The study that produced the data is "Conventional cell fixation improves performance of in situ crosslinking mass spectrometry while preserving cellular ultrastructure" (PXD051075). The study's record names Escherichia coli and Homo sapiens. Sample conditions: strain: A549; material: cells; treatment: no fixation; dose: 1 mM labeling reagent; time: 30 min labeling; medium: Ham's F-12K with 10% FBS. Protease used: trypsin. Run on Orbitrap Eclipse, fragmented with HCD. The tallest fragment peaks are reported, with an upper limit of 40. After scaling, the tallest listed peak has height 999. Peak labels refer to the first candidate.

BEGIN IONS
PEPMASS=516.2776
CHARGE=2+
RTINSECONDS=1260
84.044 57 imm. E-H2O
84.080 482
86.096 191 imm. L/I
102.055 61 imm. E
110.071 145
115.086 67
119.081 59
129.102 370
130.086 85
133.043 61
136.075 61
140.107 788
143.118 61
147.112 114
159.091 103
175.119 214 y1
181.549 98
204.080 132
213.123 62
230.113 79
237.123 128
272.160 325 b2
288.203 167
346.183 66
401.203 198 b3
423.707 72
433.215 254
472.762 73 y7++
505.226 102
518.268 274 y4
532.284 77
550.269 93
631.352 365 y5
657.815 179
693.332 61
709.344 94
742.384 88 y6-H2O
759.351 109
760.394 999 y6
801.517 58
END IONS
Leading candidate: SK[+56.0262]EINQTR
Confidence in the match: 90%
Could also be: -
Modified residues: propionylation on K2; Molecular formula: C42H74N14O16; Theoretical neutral mass: 1030.5407 Da; Precursor error: -0.1 ppm; Protein match: DNA repair protein RAD50 (RAD50, Q92878); Precursor neutral mass: 1030.541 Da; Order taken from the database: N5-T7